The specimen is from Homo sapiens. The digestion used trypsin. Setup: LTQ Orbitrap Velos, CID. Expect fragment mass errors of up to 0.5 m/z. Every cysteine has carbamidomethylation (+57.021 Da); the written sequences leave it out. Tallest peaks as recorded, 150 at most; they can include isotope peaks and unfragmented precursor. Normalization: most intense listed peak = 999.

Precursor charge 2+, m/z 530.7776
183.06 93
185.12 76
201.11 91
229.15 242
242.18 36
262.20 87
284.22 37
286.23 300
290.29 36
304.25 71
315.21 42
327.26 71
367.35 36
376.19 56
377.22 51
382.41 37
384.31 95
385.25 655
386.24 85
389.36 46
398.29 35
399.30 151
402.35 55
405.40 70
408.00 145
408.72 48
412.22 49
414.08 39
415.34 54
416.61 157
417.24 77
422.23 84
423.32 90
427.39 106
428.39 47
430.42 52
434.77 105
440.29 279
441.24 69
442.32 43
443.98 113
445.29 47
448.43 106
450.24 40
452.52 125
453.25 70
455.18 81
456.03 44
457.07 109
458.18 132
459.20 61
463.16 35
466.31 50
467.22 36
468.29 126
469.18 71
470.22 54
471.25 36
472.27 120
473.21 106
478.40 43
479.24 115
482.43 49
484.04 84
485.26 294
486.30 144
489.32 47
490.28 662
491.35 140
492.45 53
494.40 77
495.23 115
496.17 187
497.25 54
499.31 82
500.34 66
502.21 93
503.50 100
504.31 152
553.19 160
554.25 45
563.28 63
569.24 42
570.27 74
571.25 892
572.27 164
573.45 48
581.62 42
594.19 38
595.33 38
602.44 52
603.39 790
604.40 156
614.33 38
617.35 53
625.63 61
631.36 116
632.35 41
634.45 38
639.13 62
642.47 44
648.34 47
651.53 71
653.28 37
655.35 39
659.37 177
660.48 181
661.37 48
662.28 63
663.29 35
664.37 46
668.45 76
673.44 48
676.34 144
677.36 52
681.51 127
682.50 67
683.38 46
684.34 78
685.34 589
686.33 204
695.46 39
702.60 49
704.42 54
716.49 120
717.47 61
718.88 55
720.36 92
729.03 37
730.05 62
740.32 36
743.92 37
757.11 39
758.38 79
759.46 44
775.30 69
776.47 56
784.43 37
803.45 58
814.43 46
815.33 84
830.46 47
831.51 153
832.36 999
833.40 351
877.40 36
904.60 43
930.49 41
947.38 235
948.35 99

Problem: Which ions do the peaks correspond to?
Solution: 185.12 [y1] | 201.11 [a2] | 229.15 [b2] | 286.23 [y2] | 376.19 [b3] | 385.25 [y3] | 386.24 [y3 isotope] | 472.27 [b4-H2O] | 490.28 [b4] | 491.35 [b4 isotope] | 571.25 [y4] | 572.27 [y4 isotope] | 676.34 [b5] | 677.36 [b5 isotope] | 685.34 [y5] | 686.33 [y5 isotope] | 758.38 [b6-NH3] | 759.46 [b6-NH3 isotope] | 775.30 [b6] | 814.43 [y6-H2O] | 832.36 [y6] | 833.40 [y6 isotope] | 930.49 [y7-NH3] | 947.38 [y7] | 948.35 [y7 isotope]

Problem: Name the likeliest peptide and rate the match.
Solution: LDFNWVTR[+10.0083] - very strong, 99%

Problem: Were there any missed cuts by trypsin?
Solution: No site was missed.

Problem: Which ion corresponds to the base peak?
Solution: m/z 832.36 corresponds to y6, i.e. the last 6 residues (FNWVTR), charge 1+.